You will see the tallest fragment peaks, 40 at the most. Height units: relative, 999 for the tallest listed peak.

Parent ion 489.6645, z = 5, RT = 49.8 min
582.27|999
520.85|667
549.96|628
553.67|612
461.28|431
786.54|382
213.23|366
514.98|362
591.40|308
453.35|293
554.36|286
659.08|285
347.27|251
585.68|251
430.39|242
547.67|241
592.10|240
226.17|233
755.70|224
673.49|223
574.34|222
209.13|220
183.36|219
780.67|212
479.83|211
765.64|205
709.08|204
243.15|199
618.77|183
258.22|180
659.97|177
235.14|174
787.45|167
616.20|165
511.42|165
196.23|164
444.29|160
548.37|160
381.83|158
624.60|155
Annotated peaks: {"347.27": "y(3)", "461.28": "y(4)", "574.34": "y(5)", "673.49": "y(6)", "786.54": "y(7)", "755.70": "y(14)^2", "549.96": "y(15)^3", "582.27": "y(16)^3", "243.15": "b(2)", "453.35": "b(4)", "780.67": "b(14)^2", "520.85": "b(14)^3", "553.67": "b(15)^3", "591.40": "b(16)^3", "258.22": "y(2)-H2O", "444.29": "y(4)-NH3", "226.17": "b(2)-NH3", "787.45": "y(7) 13C"}
Sequences that fit: {"NKPIFTPHVDTGDHVIVLNAEK": 0.99}
Mods: none | Formula: C110H174N30O33 | Error: +0.1 ppm | Intensity explained: 57% | Protein: Large ribosomal subunit protein uL13 (rplM, B8I815) | Protein's organism: Ruminiclostridium cellulolyticum

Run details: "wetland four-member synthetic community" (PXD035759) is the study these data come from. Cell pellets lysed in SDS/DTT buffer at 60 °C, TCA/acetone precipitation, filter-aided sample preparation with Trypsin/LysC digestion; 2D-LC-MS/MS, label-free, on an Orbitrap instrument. Sample conditions: organism: Ruminiclostridium cellulolyticum + Desulfovibrio vulgaris + Methanospirillum hungatei + Methanosaeta concilii; strain: H10 + Hildenborough + JF-1 + GP6; material: cells (quad-culture cell pellet); medium: modified VM medium with 10 g/L cellulose. Enzymatic digestion was performed using trypsin. The instrument in this experiment was LTQ Orbitrap Elite; ions were fragmented by HCD. Fragment m/z values are accurate only to about 0.5.